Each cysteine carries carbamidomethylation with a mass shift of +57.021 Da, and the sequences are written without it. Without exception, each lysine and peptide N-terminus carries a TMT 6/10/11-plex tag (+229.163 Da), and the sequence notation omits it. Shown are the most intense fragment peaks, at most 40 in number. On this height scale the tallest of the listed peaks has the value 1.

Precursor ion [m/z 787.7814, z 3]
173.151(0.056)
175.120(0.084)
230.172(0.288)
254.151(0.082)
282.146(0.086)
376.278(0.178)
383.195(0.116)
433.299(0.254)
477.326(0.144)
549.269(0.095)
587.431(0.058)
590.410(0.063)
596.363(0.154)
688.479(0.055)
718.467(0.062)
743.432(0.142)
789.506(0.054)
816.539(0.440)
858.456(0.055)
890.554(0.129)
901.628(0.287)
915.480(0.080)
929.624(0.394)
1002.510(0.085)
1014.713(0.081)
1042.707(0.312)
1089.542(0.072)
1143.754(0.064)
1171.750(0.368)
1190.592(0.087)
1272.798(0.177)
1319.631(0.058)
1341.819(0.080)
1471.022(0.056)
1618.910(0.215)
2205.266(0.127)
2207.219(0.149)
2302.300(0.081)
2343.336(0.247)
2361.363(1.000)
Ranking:
1. KTQIIETSSGDFYGK 99%
Mods: only the fixed ones
Elemental formula: C98[13C]12H176N21[15N]3O32
Precursor error: +1.2 ppm
Backbone bonds with an ion: 14 of 14
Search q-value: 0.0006
Measured neutral mass: 2360.322 Da
Matched peaks:
- 376.28: y1
- 433.30: y2
- 596.36: y3
- 743.43: y4
- 858.46: y5
- 915.48: y6
- 1002.51: y7
- 1089.54: y8
- 1190.59: y9
- 1319.63: y10
- 587.43: b1
- 688.48: b2
- 816.54: b3
- 929.62: b4
- 1042.71: b5
- 1171.75: b6
- 1272.80: b7
- 1618.91: b11
- 1341.82: b8-H2O
- 901.63: a4
- 1014.71: a5
- 1143.75: a6
- 230.17: intact tag

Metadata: Species: Cupriavidus necator H16. Experimental condition: strain: H16; material: cells. Protease for the digest: trypsin. The instrument was Q Exactive. The software merged each recognised isotope cluster into one peak at charge 1.